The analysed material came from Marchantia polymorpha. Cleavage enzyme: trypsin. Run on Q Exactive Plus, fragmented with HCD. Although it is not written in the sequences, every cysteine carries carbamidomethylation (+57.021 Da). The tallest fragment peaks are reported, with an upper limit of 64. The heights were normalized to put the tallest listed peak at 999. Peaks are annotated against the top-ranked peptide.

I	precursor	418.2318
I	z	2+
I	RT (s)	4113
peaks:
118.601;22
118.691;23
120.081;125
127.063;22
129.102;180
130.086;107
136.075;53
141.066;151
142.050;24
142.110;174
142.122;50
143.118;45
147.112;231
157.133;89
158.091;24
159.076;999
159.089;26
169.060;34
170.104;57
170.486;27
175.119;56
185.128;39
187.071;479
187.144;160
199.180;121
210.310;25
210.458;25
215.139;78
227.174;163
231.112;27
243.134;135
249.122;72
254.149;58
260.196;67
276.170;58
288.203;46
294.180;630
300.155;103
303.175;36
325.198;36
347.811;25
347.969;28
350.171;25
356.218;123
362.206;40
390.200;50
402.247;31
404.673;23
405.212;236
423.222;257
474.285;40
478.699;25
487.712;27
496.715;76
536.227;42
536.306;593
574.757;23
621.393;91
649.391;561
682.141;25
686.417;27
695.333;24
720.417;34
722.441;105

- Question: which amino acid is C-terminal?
  That is lysine (K).

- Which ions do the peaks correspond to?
  y1 +K (147.112); y2 +F (294.180); y3 +E (423.222); y4 +L (536.306); y5 +L (649.391); y5++ (325.198); b2 +DA (187.071); b3 +L (300.155); y1-H2O (129.102); y1-NH3 (130.086); y2-H2O (276.170); y3-H2O (405.212); b2-H2O (169.060); a2 (159.076); int. AL-CO (157.133); int. AL (185.128); int. LL-CO (199.180); int. LE-CO (215.139); int. LL (227.174); int. LE (243.134); int. LLE (356.218); int. LEF (390.200); immonium F (120.081)

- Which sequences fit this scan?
  1. DALLEFK [high, 99%]

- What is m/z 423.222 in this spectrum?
  m/z 423.222 is due to y3, that is, the last 3 residues (EFK), charge 1+.

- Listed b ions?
  b2 and b3.

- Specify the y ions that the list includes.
  y1, y2, y3, y4 and y5.